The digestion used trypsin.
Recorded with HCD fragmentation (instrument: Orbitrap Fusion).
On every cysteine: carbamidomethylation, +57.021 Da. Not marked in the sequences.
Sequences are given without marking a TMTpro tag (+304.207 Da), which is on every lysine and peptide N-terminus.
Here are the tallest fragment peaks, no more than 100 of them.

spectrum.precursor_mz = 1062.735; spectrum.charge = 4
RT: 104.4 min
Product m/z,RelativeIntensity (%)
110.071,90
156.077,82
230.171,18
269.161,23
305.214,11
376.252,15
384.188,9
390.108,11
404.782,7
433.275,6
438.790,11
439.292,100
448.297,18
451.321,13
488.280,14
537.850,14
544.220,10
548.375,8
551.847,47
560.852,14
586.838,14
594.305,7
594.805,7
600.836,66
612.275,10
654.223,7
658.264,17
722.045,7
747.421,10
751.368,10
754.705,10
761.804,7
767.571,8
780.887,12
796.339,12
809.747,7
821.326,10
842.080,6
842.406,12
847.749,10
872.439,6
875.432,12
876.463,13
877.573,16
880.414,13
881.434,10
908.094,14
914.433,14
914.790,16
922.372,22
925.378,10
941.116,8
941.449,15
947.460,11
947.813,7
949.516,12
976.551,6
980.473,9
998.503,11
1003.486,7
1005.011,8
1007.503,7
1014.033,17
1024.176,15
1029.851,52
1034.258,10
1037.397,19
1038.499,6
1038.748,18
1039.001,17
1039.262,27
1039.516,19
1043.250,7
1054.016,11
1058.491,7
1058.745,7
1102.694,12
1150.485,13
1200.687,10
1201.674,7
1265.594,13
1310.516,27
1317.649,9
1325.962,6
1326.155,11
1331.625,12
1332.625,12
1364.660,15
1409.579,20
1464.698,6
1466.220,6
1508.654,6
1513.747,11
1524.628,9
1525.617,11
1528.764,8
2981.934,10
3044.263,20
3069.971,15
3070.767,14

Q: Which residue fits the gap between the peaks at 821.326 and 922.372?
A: gap=101.046; residue=threonine (T); residue mass=101.048

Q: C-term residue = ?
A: Histidine, i.e. H.

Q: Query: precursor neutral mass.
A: In daltons, 4246.911, from (m/z − 1.00728) × 4.

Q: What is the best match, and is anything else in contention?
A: AKS(ph)PQPPVEEEDEHFDDTVVCLDTYNCDLH
How sure: very high, 99%

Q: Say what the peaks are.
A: Imm-H = 110.071; y1 = 156.077; y2 = 269.161; tag ion = 305.214; b1 = 376.252; y3 = 384.188; internal NCD = 390.108; b2^2 = 404.782; b3-H3PO4^2 = 439.292; b3^2 = 488.280; y4 = 544.220; b5-H3PO4^2 = 551.847; b5^2 = 600.836; y5 = 658.264; b8^2 = 747.421; b14^3 = 754.705; y6 = 821.326; b10^2 = 876.463; b3-H3PO4 = 877.573; b17^3 = 880.414; y7 = 922.372; b12-H3PO4^2 = 949.516; b12^2 = 998.503; b13-H3PO4^2 = 1014.033; y8 = 1037.397; b13-H2O^2 = 1054.016; b5-H3PO4 = 1102.694; y9 = 1150.485; y10 = 1310.516; y11 = 1409.579; y12 = 1508.654; y25^2 = 1524.628

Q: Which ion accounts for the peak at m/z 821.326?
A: The peak at m/z 821.326 comes from y6, that is, the last 6 residues (YNCDLH), charge 1+.

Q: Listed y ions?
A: y1, y2, y3, y4, y5, y6, y7, y8, y9, y10, y11, y12 and y25.

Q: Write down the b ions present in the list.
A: b1, b2, b3, b5, b8, b10, b12, b14 and b17.

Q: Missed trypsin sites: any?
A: It contains 1, located after K2.